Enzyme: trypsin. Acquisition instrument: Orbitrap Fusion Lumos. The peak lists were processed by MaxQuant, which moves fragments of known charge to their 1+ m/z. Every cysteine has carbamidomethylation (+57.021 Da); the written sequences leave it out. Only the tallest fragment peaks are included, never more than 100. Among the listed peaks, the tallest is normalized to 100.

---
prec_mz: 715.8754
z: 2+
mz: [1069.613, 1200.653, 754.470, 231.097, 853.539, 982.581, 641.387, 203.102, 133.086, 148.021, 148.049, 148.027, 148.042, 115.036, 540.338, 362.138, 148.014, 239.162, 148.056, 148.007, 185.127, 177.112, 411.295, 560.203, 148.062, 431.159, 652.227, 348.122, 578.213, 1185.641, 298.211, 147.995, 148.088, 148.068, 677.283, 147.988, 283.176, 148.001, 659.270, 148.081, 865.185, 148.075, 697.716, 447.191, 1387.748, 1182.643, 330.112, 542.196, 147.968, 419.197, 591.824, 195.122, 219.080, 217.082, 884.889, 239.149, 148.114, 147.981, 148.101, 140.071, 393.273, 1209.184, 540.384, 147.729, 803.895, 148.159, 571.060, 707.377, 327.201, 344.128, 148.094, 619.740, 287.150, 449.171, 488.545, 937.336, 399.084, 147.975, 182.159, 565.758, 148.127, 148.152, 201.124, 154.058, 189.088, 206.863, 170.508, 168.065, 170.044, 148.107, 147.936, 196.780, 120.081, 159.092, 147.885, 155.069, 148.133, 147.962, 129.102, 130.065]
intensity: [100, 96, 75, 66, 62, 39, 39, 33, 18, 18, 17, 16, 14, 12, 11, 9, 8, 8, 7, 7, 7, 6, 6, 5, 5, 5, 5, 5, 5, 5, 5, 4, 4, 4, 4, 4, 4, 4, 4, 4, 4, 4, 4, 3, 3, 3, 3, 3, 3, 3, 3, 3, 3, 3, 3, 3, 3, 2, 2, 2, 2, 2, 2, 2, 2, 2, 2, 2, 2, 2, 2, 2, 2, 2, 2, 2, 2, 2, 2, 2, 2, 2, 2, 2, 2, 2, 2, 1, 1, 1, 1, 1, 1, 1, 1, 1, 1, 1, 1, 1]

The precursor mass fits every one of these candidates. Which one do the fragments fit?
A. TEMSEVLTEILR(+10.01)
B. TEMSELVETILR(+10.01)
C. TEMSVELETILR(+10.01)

Option A. Count of matched b and y ions: 15 for A, 12 for B and 12 for C.

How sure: 99%
Matched peaks: y1+ at 185.127; int(SE-CO) at 189.088; a2+ at 203.102; int(SE) at 217.082; int(MS) at 219.080; b2+ at 231.097; y2+ at 298.211; int(EMS-H2O) at 330.112; b3-H2O+ at 344.128; int(EMS) at 348.122; b3+ at 362.138; y3+ at 411.295; b4-H2O+ at 431.159; int(MSEV) at 447.191; b4+ at 449.171; y4+ at 540.338; b5-H2O+ at 560.203; b5+ at 578.213; y10-H2O++ at 591.824; y5+ at 641.387; b6-H2O+ at 659.270; b6+ at 677.283; y6+ at 754.470; y7+ at 853.539; y8+ at 982.581; y9+ at 1069.613; y10-H2O+ at 1182.643; y10+ at 1200.653